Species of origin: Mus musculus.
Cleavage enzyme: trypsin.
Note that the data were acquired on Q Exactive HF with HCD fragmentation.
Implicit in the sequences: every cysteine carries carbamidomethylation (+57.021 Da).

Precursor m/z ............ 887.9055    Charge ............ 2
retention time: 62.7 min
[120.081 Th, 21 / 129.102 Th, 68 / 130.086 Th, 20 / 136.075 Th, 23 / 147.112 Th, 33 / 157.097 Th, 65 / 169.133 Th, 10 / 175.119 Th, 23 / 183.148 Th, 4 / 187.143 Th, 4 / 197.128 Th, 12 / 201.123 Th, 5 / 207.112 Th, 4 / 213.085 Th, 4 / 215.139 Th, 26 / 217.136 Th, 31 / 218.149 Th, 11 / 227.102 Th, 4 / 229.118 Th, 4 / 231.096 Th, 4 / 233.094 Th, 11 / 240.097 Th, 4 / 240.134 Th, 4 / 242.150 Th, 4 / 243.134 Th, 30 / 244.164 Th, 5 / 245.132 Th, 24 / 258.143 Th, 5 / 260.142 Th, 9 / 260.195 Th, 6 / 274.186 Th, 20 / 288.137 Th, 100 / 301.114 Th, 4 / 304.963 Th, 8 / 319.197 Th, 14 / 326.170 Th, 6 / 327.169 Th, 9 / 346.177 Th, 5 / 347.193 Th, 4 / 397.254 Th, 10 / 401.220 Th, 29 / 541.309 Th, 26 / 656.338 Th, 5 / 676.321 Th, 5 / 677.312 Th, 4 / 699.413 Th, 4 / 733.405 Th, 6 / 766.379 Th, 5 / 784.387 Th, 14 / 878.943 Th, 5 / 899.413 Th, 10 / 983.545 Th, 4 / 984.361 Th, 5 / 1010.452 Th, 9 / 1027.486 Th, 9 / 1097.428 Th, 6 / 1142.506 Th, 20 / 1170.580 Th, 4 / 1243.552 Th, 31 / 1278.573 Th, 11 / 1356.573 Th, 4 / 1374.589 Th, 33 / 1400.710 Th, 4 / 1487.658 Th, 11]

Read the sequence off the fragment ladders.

Taking the precursor at m/z 887.9055 with its charge of 2+, we get a neutral mass of 1773.796 Da.

Beginning at water plus a proton (19.018), read the y ions from the C-terminus:
y1 147.112: +128.094 = K
y2 260.195: +113.083 = L/I
y3 397.254: +137.059 = H
y5 541.309: +144.055 = tentatively G + S, order unknown
y6 656.338: +115.029 = D
y7 784.387: +128.049 = Q
y8 899.413: +115.026 = D
y9 1027.486: +128.073 = Q
y10 1142.506: +115.020 = D
y11 1243.552: +101.046 = T
y12 1374.589: +131.037 = M
y13 1487.658: +113.069 = L/I
Remaining mass between the last y ion and MH+: 287.15 = tentatively M + R, or T + W, order unknown

Take a proton (1.007) as the start and read the b series from the N-terminus:
b? 157.097: +156.090 = tentatively R, or G + V, order unknown
b? 288.137: +131.040 = M
b? 401.220: +113.083 = L/I

Sequence with mass gaps: <gap 156.090>MLMTDQDQD<gap 144.055>HLK. Mass does not tell L from I, so L stands for either.

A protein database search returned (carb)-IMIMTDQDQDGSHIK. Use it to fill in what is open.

156.090 = (carb)-I (calculated 156.090)
144.055 = GS (calculated 144.053)
Calculated mass 1773.803 Da; observed 1773.796 Da.

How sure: probable
Peak annotations: 129.102 -> a1; 130.086 -> y1-NH3; 147.112 -> y1; 157.097 -> b1; 217.136 -> MI-CO internal; 233.094 -> MT internal; 245.132 -> MI internal; 260.142 -> a2; 260.195 -> y2; 288.137 -> b2; 301.114 -> QDG internal; 346.177 -> IMT internal; 397.254 -> y3; 401.220 -> b3; 541.309 -> y5; 656.338 -> y6; 766.379 -> y7-H2O; 784.387 -> y7; 899.413 -> y8; 1010.452 -> y9-NH3; 1027.486 -> y9; 1142.506 -> y10; 1243.552 -> y11; 1356.573 -> y12-H2O; 1374.589 -> y12; 1487.658 -> y13